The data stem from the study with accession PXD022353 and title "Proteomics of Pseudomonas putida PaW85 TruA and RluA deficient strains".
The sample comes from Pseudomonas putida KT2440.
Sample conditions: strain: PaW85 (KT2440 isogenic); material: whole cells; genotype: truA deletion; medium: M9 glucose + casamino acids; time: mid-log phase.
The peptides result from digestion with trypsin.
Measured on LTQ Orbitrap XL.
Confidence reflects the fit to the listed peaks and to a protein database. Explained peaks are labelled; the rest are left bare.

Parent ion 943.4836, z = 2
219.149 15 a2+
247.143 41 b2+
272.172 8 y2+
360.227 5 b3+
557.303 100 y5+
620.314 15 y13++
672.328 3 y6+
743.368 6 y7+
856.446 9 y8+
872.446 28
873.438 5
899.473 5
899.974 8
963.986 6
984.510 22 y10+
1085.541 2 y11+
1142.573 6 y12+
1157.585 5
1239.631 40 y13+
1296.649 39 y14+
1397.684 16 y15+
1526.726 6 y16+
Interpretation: VFIETGPGTGALADPSTPR
Match probability: 99%
Calculated mass: 1884.9581 Da; Intensity explained: 85%; Backbone bonds with an ion: 13 of 18; From protein: NADH-dependent flavin oxidoreductase, Oye family (PP_2486, Q88K07); Residues: 133-151